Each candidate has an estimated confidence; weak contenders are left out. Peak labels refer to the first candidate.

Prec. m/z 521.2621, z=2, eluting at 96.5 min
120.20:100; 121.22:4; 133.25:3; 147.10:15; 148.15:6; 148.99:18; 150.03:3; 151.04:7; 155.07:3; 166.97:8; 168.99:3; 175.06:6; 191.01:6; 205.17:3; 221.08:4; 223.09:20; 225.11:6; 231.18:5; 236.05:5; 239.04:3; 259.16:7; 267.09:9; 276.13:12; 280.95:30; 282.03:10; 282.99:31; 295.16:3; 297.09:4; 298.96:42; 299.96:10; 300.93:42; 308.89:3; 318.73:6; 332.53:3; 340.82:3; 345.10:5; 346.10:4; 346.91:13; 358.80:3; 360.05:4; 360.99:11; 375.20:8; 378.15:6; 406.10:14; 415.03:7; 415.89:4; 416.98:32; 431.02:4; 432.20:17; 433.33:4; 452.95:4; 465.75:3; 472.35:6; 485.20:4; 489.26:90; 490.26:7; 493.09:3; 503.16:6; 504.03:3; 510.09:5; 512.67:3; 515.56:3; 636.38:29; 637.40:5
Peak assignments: 120.20 imm. F; 175.06 y1; 231.18 a2; 276.13 y2; 375.20 y3; 378.15 a3; 406.10 b3; 432.20 y4; 433.33 y4 M+1; 489.26 y5; 490.26 y5 M+1; 636.38 y6; 637.40 y6 M+1
Assignment: (pyro)-QFFFGGVTR
Match probability: 99%
Competing matches: n/a
Modifications: cyclisation to pyroglutamate on the N-terminus; Calculated monoisotopic mass: 1040.5080 Da; Error: +1.6 ppm; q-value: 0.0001; Residues the ladder does not order: Q1-F3

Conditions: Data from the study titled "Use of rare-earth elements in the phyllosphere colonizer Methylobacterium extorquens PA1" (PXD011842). Source species: Methylorubrum extorquens PA1. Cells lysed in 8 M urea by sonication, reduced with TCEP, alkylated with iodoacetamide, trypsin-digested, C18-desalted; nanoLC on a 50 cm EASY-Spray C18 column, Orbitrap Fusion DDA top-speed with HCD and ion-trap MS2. The peptides result from digestion with trypsin. Spectra were recorded on Orbitrap Fusion using HCD fragmentation. Expect fragment mass errors of up to 0.5 m/z.